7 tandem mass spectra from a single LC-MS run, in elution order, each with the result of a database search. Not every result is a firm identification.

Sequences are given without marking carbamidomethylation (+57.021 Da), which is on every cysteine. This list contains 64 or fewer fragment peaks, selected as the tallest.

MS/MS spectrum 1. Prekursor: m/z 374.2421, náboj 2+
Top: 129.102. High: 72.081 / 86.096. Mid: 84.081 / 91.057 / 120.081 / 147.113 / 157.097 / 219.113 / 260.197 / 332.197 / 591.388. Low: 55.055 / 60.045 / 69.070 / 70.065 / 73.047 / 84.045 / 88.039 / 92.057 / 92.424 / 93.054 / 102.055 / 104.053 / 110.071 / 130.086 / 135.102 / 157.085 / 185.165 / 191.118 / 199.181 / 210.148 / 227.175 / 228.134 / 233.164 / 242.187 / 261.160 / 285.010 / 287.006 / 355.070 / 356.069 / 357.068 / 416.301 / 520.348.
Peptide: GVAFIIK (0.30)
Fragment matches:
129.102: a2
86.096: L/I immonium
72.081: V immonium
219.113: int AF
157.097: b2
332.197: int AFI
260.197: y2
147.113: y1
591.388: y5
120.081: F immonium
84.081: K-17 immonium
130.086: y1-17
520.348: y4
191.118: int AF-28
228.134: b3
233.164: int FI-28
227.175: int II
242.187: y2-18
199.181: int II-28
261.160: int FI

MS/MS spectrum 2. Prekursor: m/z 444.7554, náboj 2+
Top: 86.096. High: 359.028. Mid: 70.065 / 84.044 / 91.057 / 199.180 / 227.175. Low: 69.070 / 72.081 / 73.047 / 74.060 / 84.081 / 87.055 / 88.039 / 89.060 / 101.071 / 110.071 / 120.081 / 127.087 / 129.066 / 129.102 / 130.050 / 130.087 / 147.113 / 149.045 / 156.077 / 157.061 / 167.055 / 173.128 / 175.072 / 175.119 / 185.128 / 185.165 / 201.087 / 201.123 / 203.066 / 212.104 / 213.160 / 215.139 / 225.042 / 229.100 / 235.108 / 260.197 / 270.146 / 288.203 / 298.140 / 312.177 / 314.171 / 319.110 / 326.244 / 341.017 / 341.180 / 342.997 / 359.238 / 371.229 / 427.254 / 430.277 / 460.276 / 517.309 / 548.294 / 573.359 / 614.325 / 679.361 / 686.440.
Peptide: DSLIAEIK (0.80)
Fragment matches:
86.096: L/I immonium
84.044: E-18 immonium
175.072: a2
260.197: y2
147.113: y1
573.359: y5
460.276: y4
129.102: y1-18
203.066: b2
84.081: K-17 immonium
298.140: b3-18
314.171: int IAE
130.087: y1-17
88.039: a1
427.254: int LIAE
371.229: y3-18
686.440: y6

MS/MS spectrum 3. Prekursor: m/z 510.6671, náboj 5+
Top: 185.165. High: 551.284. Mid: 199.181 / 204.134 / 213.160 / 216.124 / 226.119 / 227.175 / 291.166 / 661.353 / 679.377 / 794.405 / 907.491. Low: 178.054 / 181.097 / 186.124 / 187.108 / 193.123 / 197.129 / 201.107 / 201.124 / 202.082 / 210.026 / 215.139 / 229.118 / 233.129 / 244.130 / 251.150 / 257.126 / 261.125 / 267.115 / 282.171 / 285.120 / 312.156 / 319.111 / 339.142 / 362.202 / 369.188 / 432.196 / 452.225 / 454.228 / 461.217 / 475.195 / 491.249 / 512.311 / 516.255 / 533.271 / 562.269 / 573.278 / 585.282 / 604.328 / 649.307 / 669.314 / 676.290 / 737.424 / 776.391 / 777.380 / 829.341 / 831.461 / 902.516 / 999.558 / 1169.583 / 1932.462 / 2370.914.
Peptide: LVSDGTSNHLLLMDFLNKPYSGK (0.90)
Modifications: none; Chemical formula: C114H181N29O35S; Share of listed intensity explained: 52%; Protein match: Serine hydroxymethyltransferase (glyA, A0A1A9HDD6); Protein positions: 304-326
Fragment matches:
185.165: a2
551.284: y5
213.160: b2
199.181: int LL-28
291.166: y3
679.377: y6
227.175: int LL
204.134: y2
202.082: int SN
533.271: y5-18
233.129: int PY-28
454.228: y4
251.150: int HL
187.108: y2-17
186.124: y2-18
452.225: int SNHL
339.142: int SNH
776.391: y7-17
261.125: int PY

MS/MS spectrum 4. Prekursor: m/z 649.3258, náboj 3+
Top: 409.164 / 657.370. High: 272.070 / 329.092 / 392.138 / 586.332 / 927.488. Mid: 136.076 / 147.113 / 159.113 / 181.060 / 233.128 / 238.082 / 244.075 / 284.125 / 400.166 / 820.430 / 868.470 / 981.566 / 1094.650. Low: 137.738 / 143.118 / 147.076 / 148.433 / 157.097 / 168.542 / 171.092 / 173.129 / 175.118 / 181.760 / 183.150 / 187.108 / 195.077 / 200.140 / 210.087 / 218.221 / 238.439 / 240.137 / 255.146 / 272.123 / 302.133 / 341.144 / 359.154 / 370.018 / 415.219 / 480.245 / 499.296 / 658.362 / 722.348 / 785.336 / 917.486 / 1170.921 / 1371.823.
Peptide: not identified

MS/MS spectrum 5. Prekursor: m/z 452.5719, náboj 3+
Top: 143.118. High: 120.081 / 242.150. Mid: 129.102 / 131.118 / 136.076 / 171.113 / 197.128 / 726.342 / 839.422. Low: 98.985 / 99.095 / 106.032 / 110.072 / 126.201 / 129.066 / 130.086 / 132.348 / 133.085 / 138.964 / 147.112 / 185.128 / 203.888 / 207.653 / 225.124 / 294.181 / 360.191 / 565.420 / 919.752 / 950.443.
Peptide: unidentified

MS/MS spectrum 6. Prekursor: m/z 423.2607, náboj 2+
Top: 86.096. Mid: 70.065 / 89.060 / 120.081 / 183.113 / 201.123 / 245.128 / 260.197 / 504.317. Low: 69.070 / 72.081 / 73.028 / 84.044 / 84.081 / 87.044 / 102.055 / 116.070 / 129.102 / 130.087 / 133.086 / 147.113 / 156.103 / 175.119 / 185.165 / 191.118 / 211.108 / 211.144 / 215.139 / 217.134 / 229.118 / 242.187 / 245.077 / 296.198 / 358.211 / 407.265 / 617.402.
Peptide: EVIPFLK (0.90)
Modifications: none; Chemical formula: C42H68N8O10; Share of listed intensity explained: 83%; Protein match: Ketol-acid reductoisomerase (NADP(+)) (ilvC, O25097); Protein positions: 94-100
Fragment matches:
86.096: L/I immonium
504.317: y4
70.065: P immonium
201.123: a2
120.081: F immonium
260.197: y2
245.128: int PF
147.113: y1
358.211: int IPF
72.081: V immonium
129.102: y1-18
217.134: int PF-28
130.087: y1-17
84.081: K-17 immonium
102.055: a1
407.265: y3
84.044: E-18 immonium
229.118: b2
617.402: y5
211.108: b2-18
242.187: y2-18
211.144: int IP

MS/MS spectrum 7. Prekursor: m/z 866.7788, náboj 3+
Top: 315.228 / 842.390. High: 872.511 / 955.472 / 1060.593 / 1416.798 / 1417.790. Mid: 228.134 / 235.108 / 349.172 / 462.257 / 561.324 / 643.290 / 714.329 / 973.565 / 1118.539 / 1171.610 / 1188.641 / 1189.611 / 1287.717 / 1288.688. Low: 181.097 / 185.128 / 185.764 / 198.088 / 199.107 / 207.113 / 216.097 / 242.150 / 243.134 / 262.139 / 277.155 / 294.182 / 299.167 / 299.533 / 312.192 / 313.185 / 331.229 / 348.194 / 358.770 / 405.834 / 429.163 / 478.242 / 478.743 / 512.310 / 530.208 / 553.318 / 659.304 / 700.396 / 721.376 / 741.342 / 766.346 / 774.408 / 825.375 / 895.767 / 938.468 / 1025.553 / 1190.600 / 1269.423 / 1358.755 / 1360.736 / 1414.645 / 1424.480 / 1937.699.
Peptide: not identified

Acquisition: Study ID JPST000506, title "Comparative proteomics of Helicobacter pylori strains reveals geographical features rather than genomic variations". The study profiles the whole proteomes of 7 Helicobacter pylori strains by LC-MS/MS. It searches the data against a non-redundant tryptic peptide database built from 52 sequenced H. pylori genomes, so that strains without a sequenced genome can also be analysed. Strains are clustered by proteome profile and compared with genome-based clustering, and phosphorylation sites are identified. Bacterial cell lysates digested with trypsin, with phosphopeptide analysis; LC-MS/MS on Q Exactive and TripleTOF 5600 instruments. The proteins had been digested by trypsin.